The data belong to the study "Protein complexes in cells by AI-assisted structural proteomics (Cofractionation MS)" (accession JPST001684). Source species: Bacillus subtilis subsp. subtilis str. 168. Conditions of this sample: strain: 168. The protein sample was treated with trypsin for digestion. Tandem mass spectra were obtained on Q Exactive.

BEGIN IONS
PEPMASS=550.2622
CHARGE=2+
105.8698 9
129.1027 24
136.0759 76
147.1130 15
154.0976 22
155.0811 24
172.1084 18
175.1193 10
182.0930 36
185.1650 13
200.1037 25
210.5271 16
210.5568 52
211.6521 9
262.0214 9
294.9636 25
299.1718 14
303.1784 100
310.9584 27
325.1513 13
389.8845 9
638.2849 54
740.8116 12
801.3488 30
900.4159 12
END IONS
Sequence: QAVYGYDQR
Assignment confidence: 0.99
Mods: none
Formula: C48H70N14O16
Precursor mass error: +0.4 ppm
Intensity explained: 57%
Bond coverage: 5 of 8
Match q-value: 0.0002
Species: Bacillus subtilis
Fragment assignments:
  136.0759 imm. Y
  172.1084 a2+
  175.1193 y1+
  182.0930 b2-H2O+
  200.1037 b2+
  299.1718 b3+
  303.1784 y2+
  638.2849 y5+
  801.3488 y6+
  900.4159 y7+